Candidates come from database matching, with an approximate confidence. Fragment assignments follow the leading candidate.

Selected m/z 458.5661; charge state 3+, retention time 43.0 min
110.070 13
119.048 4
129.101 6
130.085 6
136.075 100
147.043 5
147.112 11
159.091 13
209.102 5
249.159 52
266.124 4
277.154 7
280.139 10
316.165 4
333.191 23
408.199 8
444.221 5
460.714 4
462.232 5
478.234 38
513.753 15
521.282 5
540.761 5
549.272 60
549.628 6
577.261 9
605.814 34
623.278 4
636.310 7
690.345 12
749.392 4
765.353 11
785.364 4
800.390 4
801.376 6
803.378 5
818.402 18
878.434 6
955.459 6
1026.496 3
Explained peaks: y1+ +K at 147.112; y2+ +W at 333.191; y3+ +E at 462.232; y4+ +D at 577.261; y5+ +I at 690.345; y6+ +Q at 818.402; y7+ +H at 955.459; y7++ at 478.234; y8+ +A at 1026.496; y8++ at 513.753; y9++ +A at 549.272; y10++ +L at 605.814; b2+ +YL at 277.154; y1-H2O+ at 129.101; y1-NH3+ at 130.085; y2-NH3+ at 316.165; y3-H2O+ at 444.221; y6-H2O+ at 800.390; y6-NH3+ at 801.376; y9-NH3++ at 540.761; a2+ at 249.159; int AH at 209.102; int HQ at 266.124; int AAH at 280.139; int AAHQ at 408.199; Imm-H at 110.070; Imm-Y at 136.075; Imm-W at 159.091
Likeliest peptide: YLAAHQIDEWK - 99%
Chemical formula: C64H92N16O18 | Monoisotopic mass: 1372.6776 Da | Error: -0.8 ppm | Cleavages seen: 10 of 10 | Order taken from the database: none

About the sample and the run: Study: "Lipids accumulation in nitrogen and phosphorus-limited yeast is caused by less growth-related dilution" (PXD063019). Organisms in this study: Yarrowia lipolytica and Rhodotorula toruloides. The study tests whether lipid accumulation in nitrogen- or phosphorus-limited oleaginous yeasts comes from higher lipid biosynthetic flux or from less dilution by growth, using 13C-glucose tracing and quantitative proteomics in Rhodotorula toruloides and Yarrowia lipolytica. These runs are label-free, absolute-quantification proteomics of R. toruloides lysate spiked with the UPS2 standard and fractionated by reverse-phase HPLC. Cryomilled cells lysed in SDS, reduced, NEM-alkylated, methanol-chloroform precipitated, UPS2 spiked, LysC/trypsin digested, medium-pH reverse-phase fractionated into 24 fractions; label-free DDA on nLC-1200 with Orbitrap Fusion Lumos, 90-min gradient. Sample details: strain: IFO0880; material: cells; method: label-free data-dependent acquisition, Orbitrap Fusion Lumos. The protease used was trypsin. Method used for fragmentation: HCD.